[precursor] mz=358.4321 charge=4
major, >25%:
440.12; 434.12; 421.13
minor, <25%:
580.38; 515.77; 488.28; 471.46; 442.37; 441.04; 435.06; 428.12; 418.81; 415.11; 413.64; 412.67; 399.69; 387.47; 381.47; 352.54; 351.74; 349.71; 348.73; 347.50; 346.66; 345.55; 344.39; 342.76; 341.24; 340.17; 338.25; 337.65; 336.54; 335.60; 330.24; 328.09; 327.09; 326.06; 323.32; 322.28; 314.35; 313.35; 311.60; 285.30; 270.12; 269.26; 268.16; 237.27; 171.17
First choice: IGTEM[Oxidation]GHSEAVKR
Probability correct: 0.99
Modified residues: oxidation on M5
Molecular formula: C58H99N19O21S
Theoretical neutral mass: 1429.6984 Da
Precursor neutral mass: 1429.699 Da
Order not shown by the fragments: E4-M5, G6-R13
Identified fragments: 442.37 -> y8^2+; 580.38 -> y10^2+; 421.13 -> y11^3+; 440.12 -> y12^3+; 434.12 -> y12-H2O^3+ or y8-NH3^2+

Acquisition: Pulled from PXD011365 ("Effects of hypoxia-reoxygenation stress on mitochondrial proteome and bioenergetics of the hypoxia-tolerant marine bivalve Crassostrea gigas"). In terms of species, the sample is from Magallana gigas. Conditions of this sample: material: gill mitochondria; extract: phosphoprotein-enriched mitochondrial proteins. The peptides result from digestion with trypsin. Fragment m/z values are accurate only to about 0.5.